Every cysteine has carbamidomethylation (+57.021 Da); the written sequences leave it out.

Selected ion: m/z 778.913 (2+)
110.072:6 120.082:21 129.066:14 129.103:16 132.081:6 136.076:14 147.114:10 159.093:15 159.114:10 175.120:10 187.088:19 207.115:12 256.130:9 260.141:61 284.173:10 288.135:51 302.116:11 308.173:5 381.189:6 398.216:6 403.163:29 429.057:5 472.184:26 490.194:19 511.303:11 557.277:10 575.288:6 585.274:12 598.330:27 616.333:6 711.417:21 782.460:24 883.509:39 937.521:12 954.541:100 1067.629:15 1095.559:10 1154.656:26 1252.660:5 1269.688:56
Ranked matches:
  TWDSIATALSLNHK, high
Modifications: none | Monoisotopic mass: 1555.7995 Da | Intensity explained: 80% | Order not shown by the fragments: T1-W2
Peak assignments:
mz,ion
954.541,y9
260.141,a2
1269.688,y12
288.135,b2
883.509,y8
403.163,b3
598.330,y5
1154.656,y11
472.184,b4-H2O
782.460,y7
711.417,y6
490.194,b4
129.103,y1-H2O
159.093,imm. W
1067.629,y10
937.521,y9-NH3
585.274,b5-H2O
302.116,internal WD
511.303,y4
284.173,y2
147.114,y1
398.216,y3
110.072,imm. H
381.189,y3-NH3
1252.660,y12-NH3

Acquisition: The specimen is from Homo sapiens. Fragmentation by HCD.